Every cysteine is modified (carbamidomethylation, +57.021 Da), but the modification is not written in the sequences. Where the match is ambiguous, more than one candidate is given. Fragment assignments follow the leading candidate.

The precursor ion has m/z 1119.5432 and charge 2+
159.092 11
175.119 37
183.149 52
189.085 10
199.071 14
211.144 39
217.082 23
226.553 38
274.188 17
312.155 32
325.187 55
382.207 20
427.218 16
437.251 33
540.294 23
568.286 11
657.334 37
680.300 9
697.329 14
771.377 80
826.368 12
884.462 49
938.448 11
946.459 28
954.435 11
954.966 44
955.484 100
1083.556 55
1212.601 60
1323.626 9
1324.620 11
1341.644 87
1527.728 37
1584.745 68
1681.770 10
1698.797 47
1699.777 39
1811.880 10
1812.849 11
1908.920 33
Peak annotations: y1 = 175.119 | y2 = 274.188 | y3 = 437.251 | y5 = 657.334 | y6 = 771.377 | y7 = 884.462 | y9 = 1083.556 | y10 = 1212.601 | y11 = 1341.644 | y12 = 1527.728 | y13 = 1584.745 | y14 = 1698.797 | y15 = 1811.880 | y16 = 1908.920 | y16(2+) = 954.966 | b2 = 217.082 | b4 = 427.218 | y11-18 = 1323.626 | y11-17 = 1324.620 | y14-17 = 1681.770 | y16-17(2+) = 946.459 | b2-18 = 199.071 | b3-18 = 312.155 | a2 = 189.085 | internal LP-28 = 183.149 | internal LP = 211.144 | internal PLN = 325.187 | internal PLNG = 382.207 | internal PLNGW = 568.286 | internal PLNGWE = 697.329 | imm. W = 159.092
Sequence: DTLPLNGWEEQAINGYYVR
Chance of being right: 0.99
Modified residues: none | Monoisotopic mass: 2237.0753 Da | Mass error: -1.5 ppm | Intensity explained: 80% | Bond coverage: 15 of 18 | Observed mass: 2237.072 Da | Peptide ends: one end was not made by the enzyme | Residues whose order the peaks leave open: D1-T2, Q11-A12, G15-Y16

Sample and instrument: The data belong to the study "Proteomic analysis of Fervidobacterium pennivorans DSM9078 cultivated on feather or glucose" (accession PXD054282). Sample from Fervidobacterium pennivorans DSM 9078. Sample conditions: strain: DSM 9078; genome: CP003260. Protease used: trypsin. Spectra were acquired on Orbitrap Exploris 480.